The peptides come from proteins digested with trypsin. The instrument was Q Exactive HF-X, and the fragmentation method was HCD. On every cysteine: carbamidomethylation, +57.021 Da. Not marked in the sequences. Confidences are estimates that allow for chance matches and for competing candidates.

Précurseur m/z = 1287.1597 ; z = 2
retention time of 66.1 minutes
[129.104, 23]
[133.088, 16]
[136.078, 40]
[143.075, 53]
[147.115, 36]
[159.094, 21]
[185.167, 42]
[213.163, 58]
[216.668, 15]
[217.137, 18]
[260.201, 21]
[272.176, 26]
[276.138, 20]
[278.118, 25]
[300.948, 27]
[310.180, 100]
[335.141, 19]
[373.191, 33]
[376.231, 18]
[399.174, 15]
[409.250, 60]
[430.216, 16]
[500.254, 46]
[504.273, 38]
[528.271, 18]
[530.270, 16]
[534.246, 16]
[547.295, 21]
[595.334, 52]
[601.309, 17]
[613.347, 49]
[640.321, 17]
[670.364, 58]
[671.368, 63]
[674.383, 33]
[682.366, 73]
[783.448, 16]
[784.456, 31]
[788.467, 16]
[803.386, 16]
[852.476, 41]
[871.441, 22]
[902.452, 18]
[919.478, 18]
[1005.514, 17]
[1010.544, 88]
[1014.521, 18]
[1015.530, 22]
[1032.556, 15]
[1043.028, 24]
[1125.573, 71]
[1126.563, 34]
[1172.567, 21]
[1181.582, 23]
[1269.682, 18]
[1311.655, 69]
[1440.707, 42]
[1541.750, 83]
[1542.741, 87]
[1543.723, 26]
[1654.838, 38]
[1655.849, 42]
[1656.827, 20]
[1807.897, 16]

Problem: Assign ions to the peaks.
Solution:
147.115,y1 +K
310.180,y2 +Y
409.250,y3 +V
595.334,y4 +W
682.366,y5 +S
852.476,y7 +GL
1010.544,y9 +GT
1125.573,y10 +D
1311.655,y11 +W
1440.707,y12 +E
1541.750,y13 +T
1654.838,y14 +L
213.163,b2 +LV
376.231,b3 +Y
547.295,b5 +NG
919.478,b8 +PFQ
129.104,y1-H2O
1172.567,y20-NH3^2
530.270,b5-NH3
902.452,b8-NH3
1015.530,b9-NH3
185.167,a2
276.138,int. FQ
278.118,int. YN
335.141,int. YNG
373.191,int. PFQ
430.216,int. GPFQ
136.078,immonium Y
159.094,immonium W
1542.741,y13 13C
1655.849,y14 13C

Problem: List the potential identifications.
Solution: LVYNGPFQLTEWDGTGLSWVYK - very strong

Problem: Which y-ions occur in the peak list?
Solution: y1, y2, y3, y4, y5, y7, y9, y10, y11, y12, y13 and y14.